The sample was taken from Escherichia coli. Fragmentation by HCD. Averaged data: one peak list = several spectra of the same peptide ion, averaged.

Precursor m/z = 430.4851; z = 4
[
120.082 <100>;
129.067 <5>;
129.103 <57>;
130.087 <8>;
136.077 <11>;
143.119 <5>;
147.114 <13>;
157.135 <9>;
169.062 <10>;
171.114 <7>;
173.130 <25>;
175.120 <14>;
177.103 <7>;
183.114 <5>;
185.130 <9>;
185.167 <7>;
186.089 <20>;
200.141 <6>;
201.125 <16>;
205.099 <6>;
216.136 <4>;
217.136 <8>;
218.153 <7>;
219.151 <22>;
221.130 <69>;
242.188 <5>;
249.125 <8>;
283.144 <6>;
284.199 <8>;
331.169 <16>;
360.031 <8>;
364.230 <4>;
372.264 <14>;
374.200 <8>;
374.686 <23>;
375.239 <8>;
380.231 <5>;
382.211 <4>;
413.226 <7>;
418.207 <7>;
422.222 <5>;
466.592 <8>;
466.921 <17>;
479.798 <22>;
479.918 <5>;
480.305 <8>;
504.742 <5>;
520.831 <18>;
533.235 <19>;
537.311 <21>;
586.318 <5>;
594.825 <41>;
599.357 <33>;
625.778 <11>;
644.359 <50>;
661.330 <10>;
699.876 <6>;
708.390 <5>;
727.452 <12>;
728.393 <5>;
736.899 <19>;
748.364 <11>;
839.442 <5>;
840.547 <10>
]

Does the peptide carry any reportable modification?
No, there is none to report.

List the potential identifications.
VFGQVDDAKLRDLSR (0.99)

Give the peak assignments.
y1 175.120; y3 375.239; y6^2+ 380.231; y8^2+ 479.798; y9^2+ 537.311; y10^2+ 594.825; y11^2+ 644.359; y12^2+ 708.390; y13^2+ 736.899; y12-17^2+ 699.876; y13-17^2+ 728.393; a2 219.151; imm(F) 120.082; y8^2+ isotope 480.305

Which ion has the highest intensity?
Ion: imm(F). m/z: 120.082. Corresponds to the immonium ion of phenylalanine.

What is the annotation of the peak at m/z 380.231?
For m/z 380.231, the assignment is y6^2+: the last 6 residues (LRDLSR), charge 2+.

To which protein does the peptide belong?
Ribosomal large subunit pseudouridine synthase B (rluB, P37765), residues 144 to 158.

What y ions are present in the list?
y1, y3, y6, y8, y9, y10, y11, y12 and y13.